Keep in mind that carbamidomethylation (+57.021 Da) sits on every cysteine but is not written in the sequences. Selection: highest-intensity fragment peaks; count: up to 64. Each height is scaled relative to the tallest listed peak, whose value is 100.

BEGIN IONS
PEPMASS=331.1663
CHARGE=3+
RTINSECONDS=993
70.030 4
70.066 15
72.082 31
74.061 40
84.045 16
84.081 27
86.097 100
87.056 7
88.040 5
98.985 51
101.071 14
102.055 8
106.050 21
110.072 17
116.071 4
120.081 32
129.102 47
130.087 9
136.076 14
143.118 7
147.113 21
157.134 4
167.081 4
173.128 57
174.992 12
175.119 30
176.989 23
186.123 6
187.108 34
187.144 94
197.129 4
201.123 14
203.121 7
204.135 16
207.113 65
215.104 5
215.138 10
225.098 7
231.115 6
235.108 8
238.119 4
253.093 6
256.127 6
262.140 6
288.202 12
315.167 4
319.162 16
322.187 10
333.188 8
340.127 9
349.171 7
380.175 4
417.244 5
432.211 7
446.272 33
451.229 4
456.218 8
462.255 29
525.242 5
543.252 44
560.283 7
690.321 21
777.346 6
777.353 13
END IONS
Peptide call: TLSFSHDGK (prob. 99%)
Molecular formula: C43H66N12O15
Precursor error: +0.0 ppm
Share of listed intensity explained: 63%
Backbone bonds with an ion: 7 of 8
Peaks accounted for: y1++ 74.061, imm. K-NH3 84.081, imm. L/I 86.097, imm. D 88.040, imm. H 110.072, imm. F 120.081, y1-H2O 129.102, y1-NH3 130.087, y1 147.113, internal LS-CO 173.128, y2-H2O 186.123, y2-NH3 187.108, a2 187.144, b2-H2O 197.129, internal LS 201.123, y2 204.135, internal SF-CO 207.113, b2 215.138, internal SH 225.098, internal SF 235.108, internal HD 253.093, y3 319.162, internal SHD 340.127, y7-H2O++ 380.175, y4 456.218, y5-H2O 525.242, y5 543.252, y6 690.321, y7 777.353

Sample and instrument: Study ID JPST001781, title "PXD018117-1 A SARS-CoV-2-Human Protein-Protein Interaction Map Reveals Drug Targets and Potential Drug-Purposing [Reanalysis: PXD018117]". Digested with trypsin. Mass spectrometer used: Q Exactive Plus.